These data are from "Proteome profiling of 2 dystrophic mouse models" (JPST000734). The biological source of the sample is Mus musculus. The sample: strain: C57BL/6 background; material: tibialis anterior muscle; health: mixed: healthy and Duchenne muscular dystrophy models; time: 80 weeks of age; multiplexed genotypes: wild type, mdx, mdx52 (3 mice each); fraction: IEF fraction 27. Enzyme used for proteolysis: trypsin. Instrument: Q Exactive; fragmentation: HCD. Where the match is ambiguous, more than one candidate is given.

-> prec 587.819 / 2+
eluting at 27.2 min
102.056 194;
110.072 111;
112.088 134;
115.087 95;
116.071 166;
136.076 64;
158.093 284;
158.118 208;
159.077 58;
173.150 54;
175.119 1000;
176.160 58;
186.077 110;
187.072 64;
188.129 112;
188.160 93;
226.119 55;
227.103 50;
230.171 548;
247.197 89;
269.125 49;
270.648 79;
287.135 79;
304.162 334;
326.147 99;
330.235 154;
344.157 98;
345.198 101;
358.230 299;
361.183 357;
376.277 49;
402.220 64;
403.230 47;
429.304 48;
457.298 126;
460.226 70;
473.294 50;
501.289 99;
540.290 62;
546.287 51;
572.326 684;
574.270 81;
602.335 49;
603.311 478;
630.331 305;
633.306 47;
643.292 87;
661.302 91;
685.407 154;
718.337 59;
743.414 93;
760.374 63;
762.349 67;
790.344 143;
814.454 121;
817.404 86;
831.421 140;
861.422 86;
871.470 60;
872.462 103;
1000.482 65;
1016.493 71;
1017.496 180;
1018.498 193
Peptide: (+229.16)-QVDLEGER (confidence 0.99)
Modified residues: a TMT 6/10/11-plex tag on the N-terminus; Calculated mass: 1173.6193 Da; Matched intensity: 58%; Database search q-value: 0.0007; Source protein: Periplakin (Ppl, Q9R269); Location: 1320-1327; Precursor neutral mass: 1173.623 Da; Order taken from the database: none
Fragment ions: 102.056: immonium E, 112.088: immonium R-NH3, 158.093: y1-NH3, 159.077: internal-EG-CO, 175.119: y1, 187.072: internal-EG, 230.171: intact tag, 287.135: y2-NH3, 304.162: y2, 330.235: a1, 344.157: y3-NH3, 358.230: b1, 361.183: y3, 429.304: a2, 457.298: b2, 572.326: b3, 603.311: y5, 685.407: b4, 718.337: y6, 814.454: b5, 817.404: y7, 871.470: b6
Likely interfering peptide: (+229.16)-DGVEIEER, 2+, precursor 588.31. Ions: 402.220: b2, 501.289: b3, 546.287: y4, 630.331: b4, 743.414: b5, 831.421: y7, 872.462: b6